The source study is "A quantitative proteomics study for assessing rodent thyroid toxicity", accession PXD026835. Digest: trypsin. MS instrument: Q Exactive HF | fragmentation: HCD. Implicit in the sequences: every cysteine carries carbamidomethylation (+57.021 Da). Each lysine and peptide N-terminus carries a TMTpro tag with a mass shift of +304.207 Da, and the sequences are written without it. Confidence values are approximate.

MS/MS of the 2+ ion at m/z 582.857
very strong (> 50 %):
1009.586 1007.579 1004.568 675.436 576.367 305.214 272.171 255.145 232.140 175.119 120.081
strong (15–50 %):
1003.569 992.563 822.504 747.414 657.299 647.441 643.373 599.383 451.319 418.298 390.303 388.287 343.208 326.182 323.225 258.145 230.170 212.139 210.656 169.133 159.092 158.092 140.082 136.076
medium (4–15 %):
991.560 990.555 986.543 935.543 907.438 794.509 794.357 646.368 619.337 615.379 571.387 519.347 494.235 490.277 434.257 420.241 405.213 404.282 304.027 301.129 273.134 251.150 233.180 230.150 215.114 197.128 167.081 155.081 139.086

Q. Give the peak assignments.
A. y1 = 175.12, y2 = 272.17, y3 = 343.21, y4 = 490.28, y6 = 646.37, y7 = 747.41, b1 = 418.30, b2 = 519.35, b3 = 576.37, b4 = 675.44, b5 = 822.50, y1-NH3 = 158.09, y2-NH3 = 255.15, y3-NH3 = 326.18, a1 = 390.30, a4 = 647.44, a5 = 794.51, internal TGV = 258.15, internal TGVF = 405.21, F immonium = 120.08, tag ion = 305.21

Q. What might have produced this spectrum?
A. LTGVFAPR [99%]